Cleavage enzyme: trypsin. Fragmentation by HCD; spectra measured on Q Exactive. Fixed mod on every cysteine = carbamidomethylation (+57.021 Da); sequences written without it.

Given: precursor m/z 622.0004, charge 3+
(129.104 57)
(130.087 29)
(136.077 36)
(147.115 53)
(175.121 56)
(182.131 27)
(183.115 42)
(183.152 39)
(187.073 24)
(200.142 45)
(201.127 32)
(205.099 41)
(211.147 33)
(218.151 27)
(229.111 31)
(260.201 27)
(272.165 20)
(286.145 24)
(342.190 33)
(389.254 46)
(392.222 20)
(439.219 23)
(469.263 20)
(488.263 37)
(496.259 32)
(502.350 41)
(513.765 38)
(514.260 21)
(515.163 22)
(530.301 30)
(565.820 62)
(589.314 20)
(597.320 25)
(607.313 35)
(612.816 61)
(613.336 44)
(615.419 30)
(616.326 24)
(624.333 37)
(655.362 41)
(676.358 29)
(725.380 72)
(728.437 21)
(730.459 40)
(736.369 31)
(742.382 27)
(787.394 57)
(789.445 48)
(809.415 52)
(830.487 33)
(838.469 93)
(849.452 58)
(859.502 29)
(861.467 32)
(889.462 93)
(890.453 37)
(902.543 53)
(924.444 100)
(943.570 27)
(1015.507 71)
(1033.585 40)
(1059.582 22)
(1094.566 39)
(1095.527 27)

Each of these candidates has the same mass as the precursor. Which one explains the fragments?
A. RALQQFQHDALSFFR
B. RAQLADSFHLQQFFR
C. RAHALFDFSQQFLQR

Answer: B

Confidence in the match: near certain
Peak annotations: 889.462 = b8 | 838.469 = y6 | 725.380 = y5 | 175.121 = y1 | 655.362 = b6 | 513.765 = b9^2 | 488.263 = y7^2 | 861.467 = a8 | 742.382 = b7 | 597.320 = y4 | 616.326 = precursor-NH3^3 | 469.263 = y3